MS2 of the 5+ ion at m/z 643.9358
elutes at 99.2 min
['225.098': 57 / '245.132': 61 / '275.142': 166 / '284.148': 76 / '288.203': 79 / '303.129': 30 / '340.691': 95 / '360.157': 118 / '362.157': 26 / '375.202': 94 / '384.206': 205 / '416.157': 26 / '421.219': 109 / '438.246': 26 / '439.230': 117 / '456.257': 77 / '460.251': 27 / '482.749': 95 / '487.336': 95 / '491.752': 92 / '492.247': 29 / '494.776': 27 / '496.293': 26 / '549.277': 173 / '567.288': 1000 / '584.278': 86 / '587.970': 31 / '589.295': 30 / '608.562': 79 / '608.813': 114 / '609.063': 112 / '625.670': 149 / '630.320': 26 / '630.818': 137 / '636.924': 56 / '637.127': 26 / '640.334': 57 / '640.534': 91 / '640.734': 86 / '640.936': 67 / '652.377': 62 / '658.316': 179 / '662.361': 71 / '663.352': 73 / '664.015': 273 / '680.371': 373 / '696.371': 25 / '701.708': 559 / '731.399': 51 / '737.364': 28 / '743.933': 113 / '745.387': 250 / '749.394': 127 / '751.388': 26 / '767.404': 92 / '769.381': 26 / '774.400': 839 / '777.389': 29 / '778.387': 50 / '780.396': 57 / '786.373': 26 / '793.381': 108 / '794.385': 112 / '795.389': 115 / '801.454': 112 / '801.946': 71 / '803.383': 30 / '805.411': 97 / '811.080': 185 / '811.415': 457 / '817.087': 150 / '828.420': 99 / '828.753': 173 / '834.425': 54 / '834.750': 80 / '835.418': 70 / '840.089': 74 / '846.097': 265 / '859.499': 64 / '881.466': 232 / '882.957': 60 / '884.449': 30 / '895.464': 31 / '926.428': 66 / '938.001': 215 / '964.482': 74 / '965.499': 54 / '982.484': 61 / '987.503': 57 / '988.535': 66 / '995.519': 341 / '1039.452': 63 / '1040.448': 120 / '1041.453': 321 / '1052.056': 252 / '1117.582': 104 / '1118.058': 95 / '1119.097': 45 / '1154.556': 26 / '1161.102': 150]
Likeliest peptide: HSLTQISQSMLDLC[Carbamidomethyl]DEKLKEKEDKLAR (0.99)
Mods: carbamidomethylation on C14 | Chemical formula: C135H231N39O47S2 | Calculated monoisotopic mass: 3214.6326 Da | Mass error: +3.1 ppm | Cleavages seen: 17 of 26 | Observed mass: 3214.643 Da
Assignments:
225.098 → b2
245.132 → internal ML
275.142 → b5-H2O++
284.148 → b5++
303.129 → internal SQS
340.691 → b6++
360.157 → internal MLD
375.202 → b7-H2O++
384.206 → b7++
421.219 → b4-H2O
439.230 → b4
482.749 → b9-H2O++
487.336 → y4
491.752 → b9++
494.776 → y8++
496.293 → y12+++
549.277 → b5-H2O
567.288 → b5
587.970 → y14+++
625.670 → y15+++
640.334 → prec-H2O^5
640.534 → prec-NH3^5
640.734 → prec-NH3^5 M+1
640.936 → prec-NH3^5 M+2
652.377 → a6
662.361 → b6-H2O
663.352 → b6-NH3
664.015 → y16+++
680.371 → b6
701.708 → y17+++
731.399 → y6
743.933 → y12++
745.387 → y18+++
749.394 → b7-H2O
767.404 → b7
774.400 → y19+++
801.454 → y13++
817.087 → y20+++
846.097 → y21+++
859.499 → y7
881.466 → y14++
895.464 → b8
938.001 → y15++
964.482 → b9-H2O
982.484 → b9
988.535 → y8
995.519 → y16++
1052.056 → y17++
1117.582 → y18++
1161.102 → y19++

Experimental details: Species of origin: Homo sapiens. The sample: strain: HEK293T; material: cells. The proteins had been digested by trypsin. Fragmentation was done with HCD.